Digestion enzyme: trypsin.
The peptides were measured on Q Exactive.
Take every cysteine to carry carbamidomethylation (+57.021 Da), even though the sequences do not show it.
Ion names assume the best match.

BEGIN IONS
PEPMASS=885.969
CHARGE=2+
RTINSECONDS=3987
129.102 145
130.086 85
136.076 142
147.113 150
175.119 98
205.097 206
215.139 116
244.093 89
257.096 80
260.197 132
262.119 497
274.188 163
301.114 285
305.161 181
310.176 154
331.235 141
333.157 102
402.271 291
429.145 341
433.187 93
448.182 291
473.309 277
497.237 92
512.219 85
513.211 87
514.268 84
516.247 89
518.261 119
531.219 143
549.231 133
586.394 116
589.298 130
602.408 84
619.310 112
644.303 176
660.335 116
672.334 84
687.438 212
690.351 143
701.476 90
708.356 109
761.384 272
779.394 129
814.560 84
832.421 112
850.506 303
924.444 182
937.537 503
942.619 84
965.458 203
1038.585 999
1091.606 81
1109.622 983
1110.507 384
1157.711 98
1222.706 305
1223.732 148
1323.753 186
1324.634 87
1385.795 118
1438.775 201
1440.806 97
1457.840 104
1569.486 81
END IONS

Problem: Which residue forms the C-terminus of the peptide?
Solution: Lysine (K).

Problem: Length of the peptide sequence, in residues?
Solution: 18 amino acid residues.

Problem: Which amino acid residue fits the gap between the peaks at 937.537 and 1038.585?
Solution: The two peaks differ by 101.048; this matches threonine (T), residue mass 101.048.

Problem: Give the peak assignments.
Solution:
mz,ion
147.113,y1 +K
260.197,y2 +L
331.235,y3 +A
402.271,y4 +A
473.309,y5 +A
586.394,y6 +L
687.438,y7 +T
850.506,y8 +Y
937.537,y9 +S
1038.585,y10 +T
1109.622,y11 +A
1222.706,y12 +L
1323.753,y13 +T
1438.775,y14 +D
205.097,b2 +FG
262.119,b3 +G
333.157,b4 +A
448.182,b5 +D
549.231,b6 +T
129.102,y1-H2O
130.086,y1-NH3
1091.606,y11-H2O
531.219,b6-H2O
644.303,b7-H2O
305.161,a4
215.139,internal TL
244.093,internal GAD
301.114,internal GGAD
136.076,immonium Y

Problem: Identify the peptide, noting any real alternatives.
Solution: FGGADTLATSYTLAAALK
Match probability: 99%
Close rivals: none
Likely co-fragmented peptide: EM(+15.99)GLTIWYTAAEDVR, charge 2, m/z 885.92; its peaks: y1 175.119, y2 274.188, y4 518.261, y5 589.298, y6 660.335, y7 761.384, y8 924.444